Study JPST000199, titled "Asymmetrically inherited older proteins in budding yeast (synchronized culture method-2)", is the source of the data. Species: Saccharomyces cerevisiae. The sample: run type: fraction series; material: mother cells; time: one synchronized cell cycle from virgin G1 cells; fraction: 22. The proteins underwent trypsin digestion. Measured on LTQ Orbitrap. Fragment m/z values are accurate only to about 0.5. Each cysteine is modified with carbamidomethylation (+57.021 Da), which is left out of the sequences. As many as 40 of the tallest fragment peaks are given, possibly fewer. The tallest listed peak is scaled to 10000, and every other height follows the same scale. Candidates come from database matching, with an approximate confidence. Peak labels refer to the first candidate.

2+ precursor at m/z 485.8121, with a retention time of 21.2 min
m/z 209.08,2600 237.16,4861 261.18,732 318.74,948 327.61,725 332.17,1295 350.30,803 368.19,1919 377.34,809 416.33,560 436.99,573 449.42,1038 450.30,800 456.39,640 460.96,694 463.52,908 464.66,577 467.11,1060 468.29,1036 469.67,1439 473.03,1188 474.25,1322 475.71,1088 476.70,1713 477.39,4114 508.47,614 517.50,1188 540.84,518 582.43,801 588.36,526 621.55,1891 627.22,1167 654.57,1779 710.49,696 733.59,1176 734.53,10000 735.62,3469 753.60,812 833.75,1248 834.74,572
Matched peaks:
209.08,a2
237.16,b2
332.17,b3-H2O
350.30,b3
368.19,y6(2+)
377.34,y3-H2O
463.52,b4
508.47,y4
621.55,y5
734.53,y6
735.62,y6 M+1
833.75,y7
834.74,y7 M+1
Best match: HVIILQNK[+6.0201] (0.98)
Modified residues: a heavy SILAC label on K8 | Explained intensity: 52% | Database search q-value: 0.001 | Source protein: Eukaryotic translation initiation factor 2 subunit gamma (GCD11, P32481) | Protein positions: 243-250 | Measured neutral mass: 969.610 Da